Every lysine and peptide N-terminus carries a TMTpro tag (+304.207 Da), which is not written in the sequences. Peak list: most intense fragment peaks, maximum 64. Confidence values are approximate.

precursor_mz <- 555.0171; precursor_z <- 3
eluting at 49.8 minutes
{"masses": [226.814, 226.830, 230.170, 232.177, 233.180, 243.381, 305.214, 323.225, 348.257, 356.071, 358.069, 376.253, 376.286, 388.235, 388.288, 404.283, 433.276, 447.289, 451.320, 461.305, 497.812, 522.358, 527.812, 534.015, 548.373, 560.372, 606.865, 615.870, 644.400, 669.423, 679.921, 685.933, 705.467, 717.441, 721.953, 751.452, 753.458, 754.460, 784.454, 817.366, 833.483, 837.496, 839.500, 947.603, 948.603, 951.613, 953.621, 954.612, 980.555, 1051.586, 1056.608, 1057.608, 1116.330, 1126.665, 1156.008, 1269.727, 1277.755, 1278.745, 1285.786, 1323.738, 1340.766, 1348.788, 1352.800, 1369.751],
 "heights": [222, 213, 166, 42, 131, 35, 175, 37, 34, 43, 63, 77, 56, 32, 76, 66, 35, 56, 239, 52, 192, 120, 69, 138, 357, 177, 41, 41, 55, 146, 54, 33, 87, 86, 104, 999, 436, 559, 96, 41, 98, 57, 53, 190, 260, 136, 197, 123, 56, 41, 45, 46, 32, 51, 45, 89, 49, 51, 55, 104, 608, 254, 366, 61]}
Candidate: AAKDFAK
P(correct): 90%
PTMs: only the fixed ones | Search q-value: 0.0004 | Source protein: Cysteine--tRNA ligase (cysS, Q6MKR7) | Species: Bdellovibrio bacteriovorus | Measured neutral mass: 1662.029 Da
Assignments: 451.320 y1 | 497.812 b4^2 | 305.214 intact tag | 669.423 y3 | 522.358 y2 | 784.454 y4 | 376.253 b1 | 447.289 b2 | 644.400 y6^2 | 606.865 b6^2 | 348.257 a1

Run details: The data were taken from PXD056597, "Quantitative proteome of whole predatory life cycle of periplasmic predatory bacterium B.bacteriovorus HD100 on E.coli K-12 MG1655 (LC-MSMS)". The sample comes from Bdellovibrio bacteriovorus HD100. Recorded for this sample: strain: HD100 and K-12 MG1655; material: cell pellet; genotype: wild type; medium: Ca/HEPES buffer. The protease used was trypsin. Which instrument? Orbitrap Fusion Lumos.